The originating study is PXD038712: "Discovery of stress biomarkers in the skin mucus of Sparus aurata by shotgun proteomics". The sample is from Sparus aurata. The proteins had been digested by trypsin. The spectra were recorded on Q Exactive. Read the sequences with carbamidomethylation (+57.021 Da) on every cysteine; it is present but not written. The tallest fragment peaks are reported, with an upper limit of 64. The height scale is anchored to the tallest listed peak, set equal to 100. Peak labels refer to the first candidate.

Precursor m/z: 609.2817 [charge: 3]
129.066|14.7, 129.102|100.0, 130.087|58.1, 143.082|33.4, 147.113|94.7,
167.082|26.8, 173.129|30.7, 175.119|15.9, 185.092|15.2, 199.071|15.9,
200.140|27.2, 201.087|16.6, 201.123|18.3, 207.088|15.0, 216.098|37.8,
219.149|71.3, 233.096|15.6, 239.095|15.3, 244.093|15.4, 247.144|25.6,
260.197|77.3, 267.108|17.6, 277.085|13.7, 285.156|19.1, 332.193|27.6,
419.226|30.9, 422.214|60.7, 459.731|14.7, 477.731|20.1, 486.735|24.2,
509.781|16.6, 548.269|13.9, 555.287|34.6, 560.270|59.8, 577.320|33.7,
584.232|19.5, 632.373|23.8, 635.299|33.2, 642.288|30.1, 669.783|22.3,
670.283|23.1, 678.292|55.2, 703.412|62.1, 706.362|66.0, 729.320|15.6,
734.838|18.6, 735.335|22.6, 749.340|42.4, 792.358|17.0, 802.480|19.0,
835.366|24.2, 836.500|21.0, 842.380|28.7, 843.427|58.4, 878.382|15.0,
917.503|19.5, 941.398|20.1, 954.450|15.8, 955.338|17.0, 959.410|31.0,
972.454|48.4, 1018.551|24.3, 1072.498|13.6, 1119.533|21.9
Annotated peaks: -
Best candidate: unidentified